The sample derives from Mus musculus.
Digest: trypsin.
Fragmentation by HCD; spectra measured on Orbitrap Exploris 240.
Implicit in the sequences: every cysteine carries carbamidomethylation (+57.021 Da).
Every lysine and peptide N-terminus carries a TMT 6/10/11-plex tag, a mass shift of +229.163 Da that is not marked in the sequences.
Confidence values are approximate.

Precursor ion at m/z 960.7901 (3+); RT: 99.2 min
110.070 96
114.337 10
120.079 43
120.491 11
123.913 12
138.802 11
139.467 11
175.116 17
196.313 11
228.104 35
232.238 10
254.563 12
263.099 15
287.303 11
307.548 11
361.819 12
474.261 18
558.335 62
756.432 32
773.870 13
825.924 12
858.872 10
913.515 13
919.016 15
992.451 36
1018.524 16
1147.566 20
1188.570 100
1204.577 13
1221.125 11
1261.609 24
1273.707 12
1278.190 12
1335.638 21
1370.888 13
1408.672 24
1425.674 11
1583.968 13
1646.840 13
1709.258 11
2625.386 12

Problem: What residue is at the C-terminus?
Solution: Arginine, R.

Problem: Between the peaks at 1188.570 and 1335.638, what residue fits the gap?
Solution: Here the gap is 147.068, a match for phenylalanine (F) with its residue mass of 147.068.

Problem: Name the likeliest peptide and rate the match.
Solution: TLNPTFDENFHFPVPYEELADR (firm, 99%)

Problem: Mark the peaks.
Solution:
175.116 y1
474.261 y4
992.451 y8
1188.570 y10
1335.638 y11
558.335 b3
756.432 b5
1018.524 b7
1147.566 b8
1261.609 b9
1408.672 b10
263.099 internal FD
110.070 imm. H
120.079 imm. F

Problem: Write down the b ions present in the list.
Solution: b3, b5, b7, b8, b9 and b10.

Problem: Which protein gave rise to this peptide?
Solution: Synaptotagmin-6 (Syt6, Q9R0N8), residues 290 to 311.

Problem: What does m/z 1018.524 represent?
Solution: The m/z 1018.524 peak is b7, meaning the first 7 residues (TLNPTFD), charge 1+.

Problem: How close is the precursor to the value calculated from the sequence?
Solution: Calculated m/z: 960.8062; error: -16.8 ppm.